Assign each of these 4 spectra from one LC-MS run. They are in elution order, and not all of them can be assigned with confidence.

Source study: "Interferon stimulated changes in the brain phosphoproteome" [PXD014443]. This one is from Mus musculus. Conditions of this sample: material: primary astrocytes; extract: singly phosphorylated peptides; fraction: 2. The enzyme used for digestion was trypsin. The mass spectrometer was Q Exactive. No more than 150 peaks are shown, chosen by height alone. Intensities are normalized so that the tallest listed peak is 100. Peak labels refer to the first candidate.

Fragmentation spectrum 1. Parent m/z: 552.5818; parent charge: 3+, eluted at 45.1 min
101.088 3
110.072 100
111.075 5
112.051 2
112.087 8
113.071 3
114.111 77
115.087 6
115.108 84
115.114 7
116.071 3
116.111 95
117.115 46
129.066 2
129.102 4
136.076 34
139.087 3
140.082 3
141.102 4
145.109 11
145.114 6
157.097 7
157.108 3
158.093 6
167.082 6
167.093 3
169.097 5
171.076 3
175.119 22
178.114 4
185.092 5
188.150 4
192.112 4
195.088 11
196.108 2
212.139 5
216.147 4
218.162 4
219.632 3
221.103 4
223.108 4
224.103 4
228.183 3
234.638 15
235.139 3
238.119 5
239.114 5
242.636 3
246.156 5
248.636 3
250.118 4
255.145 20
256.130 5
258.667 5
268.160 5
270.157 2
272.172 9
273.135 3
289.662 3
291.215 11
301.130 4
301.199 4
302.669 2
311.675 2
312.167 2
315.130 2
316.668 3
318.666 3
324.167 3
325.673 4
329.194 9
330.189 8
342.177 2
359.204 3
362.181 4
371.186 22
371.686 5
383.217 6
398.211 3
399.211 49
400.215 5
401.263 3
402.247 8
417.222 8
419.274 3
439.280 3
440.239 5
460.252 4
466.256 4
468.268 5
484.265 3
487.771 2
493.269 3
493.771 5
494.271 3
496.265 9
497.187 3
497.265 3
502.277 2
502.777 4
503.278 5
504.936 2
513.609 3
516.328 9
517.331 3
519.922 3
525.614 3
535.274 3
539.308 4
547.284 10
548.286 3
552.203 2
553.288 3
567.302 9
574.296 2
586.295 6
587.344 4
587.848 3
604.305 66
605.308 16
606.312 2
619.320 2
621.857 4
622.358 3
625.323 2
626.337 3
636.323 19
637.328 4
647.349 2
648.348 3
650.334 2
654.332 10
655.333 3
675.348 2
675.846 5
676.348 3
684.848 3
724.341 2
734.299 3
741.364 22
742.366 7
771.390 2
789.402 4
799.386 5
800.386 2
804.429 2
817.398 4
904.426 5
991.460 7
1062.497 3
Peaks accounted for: 175.119 y_1 +R | 272.172 y_2 +P | 359.204 y_3 +S | 460.252 y_4 +T | 547.284 y_5 +S | 604.305 y_6 +G | 741.364 y_7 +H | 371.186 y_7(2+) | 904.426 y_8 +Y | 991.460 y_9 +S | 1062.497 y_10 +A | 216.147 b_1 +[iTRAQ4plex]-A | 330.189 b_3 +GG | 497.187 b_4 +S[Phospho] | 157.108 y_1-H2O | 158.093 y_1-NH3 | 255.145 y_2-NH3 | 342.177 y_3-NH3 | 586.295 y_6-H2O | 724.341 y_7-NH3 | 362.181 y_7-H2O(2+) | 399.211 b_4-H3PO4 | 496.265 b_5-H3PO4 | 567.302 b_6-H3PO4 | 654.332 b_7-H3PO4 | 734.299 b_7-H2O | 817.398 b_8-H3PO4 | 188.150 a_1 | 519.922 precursor-H3PO4(3+) | 141.102 internal-PA-CO | 157.097 internal-SP-CO | 167.082 internal-SP-H2O | 167.093 internal-HG-CO | 169.097 internal-PA | 185.092 internal-SP | 195.088 internal-HG | 238.119 internal-PAS-H2O | 256.130 internal-PAS | 273.135 internal-YH-CO | 301.130 internal-YH | 110.072 imm. H | 112.087 imm. R-NH3 | 136.076 imm. Y | 145.109 tag ion | 114.111 tag reporter | 115.108 tag reporter | 115.114 tag reporter | 116.111 tag reporter | 117.115 tag reporter | 111.075 imm. H+i | 371.686 y_7(2+)+i | 400.215 b_4-H3PO4+i | 497.265 b_5-H3PO4+i | 548.286 y_5+i | 605.308 y_6+i | 606.312 y_6+2i | 655.333 b_7-H3PO4+i | 742.366 y_7+i
Peptide call: [iTRAQ4plex]-AGGS[Phospho]PASYHGSTSPR
Confidence in the match: 99%
Alternative assignments: none

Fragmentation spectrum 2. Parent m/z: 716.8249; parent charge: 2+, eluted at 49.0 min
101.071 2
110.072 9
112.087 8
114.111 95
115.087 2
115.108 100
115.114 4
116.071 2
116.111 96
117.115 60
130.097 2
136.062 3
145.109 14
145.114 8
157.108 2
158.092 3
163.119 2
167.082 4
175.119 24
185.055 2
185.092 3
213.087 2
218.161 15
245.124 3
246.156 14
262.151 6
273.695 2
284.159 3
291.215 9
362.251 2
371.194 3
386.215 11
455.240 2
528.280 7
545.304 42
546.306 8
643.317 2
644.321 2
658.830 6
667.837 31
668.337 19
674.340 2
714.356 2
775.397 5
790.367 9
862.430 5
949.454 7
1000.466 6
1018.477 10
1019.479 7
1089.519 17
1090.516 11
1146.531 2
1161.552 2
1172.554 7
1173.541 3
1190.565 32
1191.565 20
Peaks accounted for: 175.119 y_1 +R | 262.151 y_2 +S | 545.304 y_5 +PSV | 674.340 y_6 +E | 775.397 y_7 +T | 862.430 y_8 +S | 949.454 y_9 +S | 246.156 b_1 +[iTRAQ4plex]-T | 157.108 y_1-H2O | 158.092 y_1-NH3 | 245.124 y_2-NH3 | 528.280 y_5-NH3 | 1018.477 y_10-H3PO4 | 1089.519 y_11-H3PO4 | 386.215 b_3-H3PO4 | 790.367 b_7-H3PO4 | 218.161 a_1 | 667.837 precursor-H3PO4(2+) | 167.082 internal-PS-H2O | 185.092 internal-PS | 284.159 internal-PSV | 371.194 internal-PSVS | 112.087 imm. R-NH3 | 145.109 tag ion | 114.111 tag reporter | 115.108 tag reporter | 115.114 tag reporter | 116.111 tag reporter | 117.115 tag reporter | 546.306 y_5+i | 668.337 precursor-H3PO4(2+)+i | 1019.479 y_10-H3PO4+i | 1090.516 y_11-H3PO4+i
Peptide call: [iTRAQ4plex]-TAS[Phospho]SSTEPSVSR
Confidence in the match: 98%
Alternative assignments: none

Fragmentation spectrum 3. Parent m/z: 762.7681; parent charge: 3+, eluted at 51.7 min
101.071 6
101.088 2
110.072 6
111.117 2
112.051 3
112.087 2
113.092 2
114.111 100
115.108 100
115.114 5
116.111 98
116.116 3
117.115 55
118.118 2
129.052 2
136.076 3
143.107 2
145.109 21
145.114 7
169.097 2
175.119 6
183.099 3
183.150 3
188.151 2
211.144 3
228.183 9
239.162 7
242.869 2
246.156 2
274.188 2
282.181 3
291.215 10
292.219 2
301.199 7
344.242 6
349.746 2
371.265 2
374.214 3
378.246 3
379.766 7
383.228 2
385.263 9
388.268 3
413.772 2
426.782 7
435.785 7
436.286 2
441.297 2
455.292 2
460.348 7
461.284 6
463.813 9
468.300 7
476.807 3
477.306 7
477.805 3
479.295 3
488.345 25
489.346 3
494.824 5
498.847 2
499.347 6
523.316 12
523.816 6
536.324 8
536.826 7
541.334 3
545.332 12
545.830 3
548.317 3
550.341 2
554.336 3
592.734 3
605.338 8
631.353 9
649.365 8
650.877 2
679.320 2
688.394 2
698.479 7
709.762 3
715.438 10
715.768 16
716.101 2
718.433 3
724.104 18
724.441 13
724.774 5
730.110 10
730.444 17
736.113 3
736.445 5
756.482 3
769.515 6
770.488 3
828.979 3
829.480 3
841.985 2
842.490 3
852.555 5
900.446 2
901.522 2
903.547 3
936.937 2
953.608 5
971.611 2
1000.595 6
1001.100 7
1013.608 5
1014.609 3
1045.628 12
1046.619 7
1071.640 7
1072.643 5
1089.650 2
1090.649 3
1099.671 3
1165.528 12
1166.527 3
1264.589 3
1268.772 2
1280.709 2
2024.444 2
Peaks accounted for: 291.215 y_1 +K[iTRAQ4plex] | 378.246 y_2 +S | 479.295 y_3 +T | 488.345 b_2 +[iTRAQ4plex]-AK[iTRAQ4plex] | 698.479 b_4 +PL | 349.746 b_4(2+) | 769.515 b_5 +A | 385.263 b_5(2+) | 435.785 b_6(2+) +T | 971.611 b_7 +T | 1099.671 b_8 +Q | 550.341 b_8(2+) | 770.488 b_11(2+) +PAK[iTRAQ4plex] | 274.188 y_1-NH3 | 461.284 y_3-H2O | 548.317 y_4-H3PO4 | 649.365 y_5-H3PO4 | 1089.650 y_8-H3PO4 | 545.332 y_8-H3PO4(2+) | 852.555 b_6-H2O | 426.782 b_6-H2O(2+) | 953.608 b_7-H2O | 477.306 b_7-H2O(2+) | 541.334 b_8-H2O(2+) | 188.151 a_1 | 460.348 a_2 | 730.110 precursor-H3PO4(3+) | 282.181 internal-PLA | 383.228 internal-PLAT | 441.297 internal-PAK[iTRAQ4plex] | 101.071 imm. Q | 145.109 tag ion | 114.111 tag reporter | 115.108 tag reporter | 115.114 tag reporter | 116.111 tag reporter | 116.116 tag reporter | 117.115 tag reporter | 118.118 tag reporter+i | 292.219 y_1+i | 436.286 b_6(2+)+i | 477.805 b_7-H2O(2+)+i | 489.346 b_2+i | 545.830 y_8-H3PO4(2+)+i | 730.444 precursor-H3PO4(3+)+i | 1090.649 y_8-H3PO4+i
Peptide call: [iTRAQ4plex]-AK[iTRAQ4plex]PLATTQPAK[iTRAQ4plex]TS[Phospho]TSK[iTRAQ4plex]
Confidence in the match: 90%
Alternative assignments: [iTRAQ4plex]-AK[iTRAQ4plex]PLATTQPAK[iTRAQ4plex]T[Phospho]STSK[iTRAQ4plex] (prob. 5%)
The peaks do not settle the modification site.

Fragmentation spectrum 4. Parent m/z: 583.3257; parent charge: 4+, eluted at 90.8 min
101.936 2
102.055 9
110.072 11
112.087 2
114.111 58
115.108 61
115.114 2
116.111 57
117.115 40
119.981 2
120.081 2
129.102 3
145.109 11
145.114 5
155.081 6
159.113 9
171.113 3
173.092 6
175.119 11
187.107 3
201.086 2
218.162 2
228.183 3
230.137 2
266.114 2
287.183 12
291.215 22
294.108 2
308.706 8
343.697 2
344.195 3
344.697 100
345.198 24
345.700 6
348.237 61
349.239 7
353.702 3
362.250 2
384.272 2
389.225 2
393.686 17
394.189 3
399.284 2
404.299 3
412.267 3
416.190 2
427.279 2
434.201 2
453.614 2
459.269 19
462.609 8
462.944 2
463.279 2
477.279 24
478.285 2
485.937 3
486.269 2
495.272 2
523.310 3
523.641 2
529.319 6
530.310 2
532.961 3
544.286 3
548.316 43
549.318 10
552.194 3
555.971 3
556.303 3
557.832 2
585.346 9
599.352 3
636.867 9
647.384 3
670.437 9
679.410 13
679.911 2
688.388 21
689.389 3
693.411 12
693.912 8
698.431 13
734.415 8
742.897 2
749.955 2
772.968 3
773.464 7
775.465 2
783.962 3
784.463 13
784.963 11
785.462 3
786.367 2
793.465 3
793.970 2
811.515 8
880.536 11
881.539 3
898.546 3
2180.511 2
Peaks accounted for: 291.215 y_1 +K[iTRAQ4plex] | 348.237 y_2 +G | 477.279 y_3 +E | 548.316 y_4 +A | 647.384 y_5 +V | 734.415 y_6 +S | 772.968 y_13(2+) | 786.367 b_4 | 393.686 b_4(2+) | 495.272 b_10(3+) | 532.961 b_11(3+) +L | 459.269 y_3-H2O | 230.137 y_3-H2O(2+) | 530.310 y_4-H2O | 287.183 b_3-H3PO4(2+) | 688.388 b_4-H3PO4 | 344.697 b_4-H3PO4(2+) | 557.832 b_7-H3PO4(2+) | 636.867 b_9-H3PO4(2+) | 693.411 b_10-H3PO4(2+) | 749.955 b_11-H3PO4(2+) | 793.465 b_12-H3PO4(2+) | 155.081 internal-PG | 159.113 internal-SV-CO | 171.113 internal-GL | 173.092 internal-AE-CO | 187.107 internal-SV | 201.086 internal-AE | 427.279 internal-PGK[iTRAQ4plex] | 585.346 internal-PGK[iTRAQ4plex]TG | 698.431 internal-PGK[iTRAQ4plex]TGL | 102.055 imm. E | 145.109 tag ion | 114.111 tag reporter | 115.108 tag reporter | 115.114 tag reporter | 116.111 tag reporter | 117.115 tag reporter | 345.198 b_4-H3PO4(2+)+i | 345.700 b_4-H3PO4(2+)+2i | 349.239 y_2+i | 394.189 b_4(2+)+i | 478.285 y_3+i | 549.318 y_4+i | 689.389 b_4-H3PO4+i | 693.912 b_10-H3PO4(2+)+i | 793.970 b_12-H3PO4(2+)+i
Peptide call: [iTRAQ4plex]-S[Phospho]K[iTRAQ4plex]SDPGK[iTRAQ4plex]TGLLSVAEGK[iTRAQ4plex]
Confidence in the match: 60%
Alternative assignments: [iTRAQ4plex]-SK[iTRAQ4plex]S[Phospho]DPGK[iTRAQ4plex]TGLLSVAEGK[iTRAQ4plex] (prob. 40%)
The peaks do not settle the modification site.